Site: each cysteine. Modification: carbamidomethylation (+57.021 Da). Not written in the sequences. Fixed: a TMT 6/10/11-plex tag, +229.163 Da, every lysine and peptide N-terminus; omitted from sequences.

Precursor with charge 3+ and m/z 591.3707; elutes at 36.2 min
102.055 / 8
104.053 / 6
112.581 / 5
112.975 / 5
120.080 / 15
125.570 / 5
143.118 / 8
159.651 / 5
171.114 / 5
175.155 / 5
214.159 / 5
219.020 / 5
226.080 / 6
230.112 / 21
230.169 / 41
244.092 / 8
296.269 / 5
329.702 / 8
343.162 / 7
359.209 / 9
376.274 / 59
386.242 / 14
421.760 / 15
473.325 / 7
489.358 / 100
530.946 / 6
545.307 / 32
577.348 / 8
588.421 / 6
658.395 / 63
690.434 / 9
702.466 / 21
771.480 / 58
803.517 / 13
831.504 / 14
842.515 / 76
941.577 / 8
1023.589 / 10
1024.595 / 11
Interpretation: ESVLLAVENVLK (confidence 0.99)
Molecular formula: C75[13C]8H144N16[15N]2O23
Precursor error: +2.4 ppm
Backbone bonds with an ion: 10 of 11
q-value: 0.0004
Precursor neutral mass: 1771.090 Da
Fragment ions: 376.274 is y1, 489.358 is y2, 588.421 is y3, 702.466 is y4, 831.504 is y5, 359.209 is b1, 545.307 is b3, 658.395 is b4, 771.480 is b5, 842.515 is b6, 941.577 is b7, 226.080 is EN-H2O internal, 244.092 is EN internal, 102.055 is Imm-E, 230.169 is whole tag

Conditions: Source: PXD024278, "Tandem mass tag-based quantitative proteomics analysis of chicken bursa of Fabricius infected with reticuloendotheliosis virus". Sample species: Gallus gallus. Recorded for this sample: strain: specific-pathogen-free chicken; material: bursa of Fabricius; fraction: 5. Protease: trypsin. Fragmentation by HCD; spectra measured on Q Exactive Plus.